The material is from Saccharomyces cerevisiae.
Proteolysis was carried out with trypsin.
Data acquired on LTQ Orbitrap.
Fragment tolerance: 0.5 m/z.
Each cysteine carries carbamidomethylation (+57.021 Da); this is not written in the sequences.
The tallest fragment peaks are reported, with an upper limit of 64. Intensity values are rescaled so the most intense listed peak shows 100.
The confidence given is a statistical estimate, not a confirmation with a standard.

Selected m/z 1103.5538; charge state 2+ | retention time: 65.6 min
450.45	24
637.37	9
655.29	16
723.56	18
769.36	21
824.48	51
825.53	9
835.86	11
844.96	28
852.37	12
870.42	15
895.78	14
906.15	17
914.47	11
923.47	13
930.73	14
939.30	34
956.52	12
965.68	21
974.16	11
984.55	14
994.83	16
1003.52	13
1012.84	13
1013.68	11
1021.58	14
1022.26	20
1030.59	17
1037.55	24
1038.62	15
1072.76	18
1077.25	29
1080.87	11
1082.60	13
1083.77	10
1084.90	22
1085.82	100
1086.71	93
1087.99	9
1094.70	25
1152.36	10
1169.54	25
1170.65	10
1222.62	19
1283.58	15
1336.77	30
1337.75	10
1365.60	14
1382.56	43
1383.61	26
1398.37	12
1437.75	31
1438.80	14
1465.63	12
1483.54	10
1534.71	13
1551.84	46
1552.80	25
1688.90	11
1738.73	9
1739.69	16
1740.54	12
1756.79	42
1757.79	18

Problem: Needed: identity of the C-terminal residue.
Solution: K, that is, lysine.

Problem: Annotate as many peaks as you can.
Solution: y4 (450.45); b6-H2O (637.37); b6 (655.29); y7 (723.56); b7 (769.36); y8 (824.48); y8 M+1 (825.53); y16²⁺ (844.96); b8-H2O (852.37); b8 (870.42); b18²⁺ (914.47); y9 (923.47); y18²⁺ (939.30); a9 (956.52); b9 (984.55); y19²⁺ (1003.52); y10 (1037.55); y10 M+1 (1038.62); precursor-H2O²⁺ (1094.70); b11 (1169.54); b11 M+1 (1170.65); y12 (1222.62); b12 (1283.58); y13 (1336.77); y13 M+1 (1337.75); b13-NH3 (1365.60); b13 (1382.56); b13 M+1 (1383.61); y14 (1437.75); y14 M+1 (1438.80); b14-H2O (1465.63); y15 (1551.84); y15 M+1 (1552.80); y16 (1688.90); b17-H2O (1738.73); b17-NH3 (1739.69); b17-NH3 M+1 (1740.54); b17 (1756.79); b17 M+1 (1757.79)

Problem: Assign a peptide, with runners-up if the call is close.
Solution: ISESTHNTNNANVTSADALIK[Label:13C(6)]
Posterior probability: 99%

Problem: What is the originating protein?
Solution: Eukaryotic peptide chain release factor GTP-binding subunit (SUP35, P05453), residues 220 to 240.

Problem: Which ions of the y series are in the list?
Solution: y4, y7, y8, y9, y10, y12, y13, y14, y15, y16, y18 and y19.